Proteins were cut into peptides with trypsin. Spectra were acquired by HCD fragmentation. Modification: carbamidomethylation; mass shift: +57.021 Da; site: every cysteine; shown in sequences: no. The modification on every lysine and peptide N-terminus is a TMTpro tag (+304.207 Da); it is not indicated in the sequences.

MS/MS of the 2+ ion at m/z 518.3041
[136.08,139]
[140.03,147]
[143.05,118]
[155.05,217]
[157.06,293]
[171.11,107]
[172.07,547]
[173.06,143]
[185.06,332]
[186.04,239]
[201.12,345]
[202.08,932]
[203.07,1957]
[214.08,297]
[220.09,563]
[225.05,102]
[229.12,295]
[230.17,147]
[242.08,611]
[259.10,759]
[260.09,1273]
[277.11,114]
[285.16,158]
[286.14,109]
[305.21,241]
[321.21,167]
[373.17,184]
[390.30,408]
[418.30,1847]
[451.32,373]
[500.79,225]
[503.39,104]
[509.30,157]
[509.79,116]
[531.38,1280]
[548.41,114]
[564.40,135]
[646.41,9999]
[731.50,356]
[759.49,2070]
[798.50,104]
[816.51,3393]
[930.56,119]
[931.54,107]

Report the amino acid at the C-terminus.
S = serine.

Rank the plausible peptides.
LIDIGNS
ID confidence: secure
Competing matches: n/a

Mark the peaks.
220.09 y2
277.11 y3
418.30 b1
531.38 b2
646.41 b3
759.49 b4
816.51 b5
930.56 b6
202.08 y2-H2O
203.07 y2-NH3
259.10 y3-H2O
260.09 y3-NH3
373.17 y4-NH3
798.50 b5-H2O
390.30 a1
503.39 a2
731.50 a4
509.30 p-H2O++
509.79 p-NH3++
171.11 internal IG
172.07 internal GN
201.12 internal ID-CO
229.12 internal ID
285.16 internal IGN
286.14 internal DIG
305.21 whole tag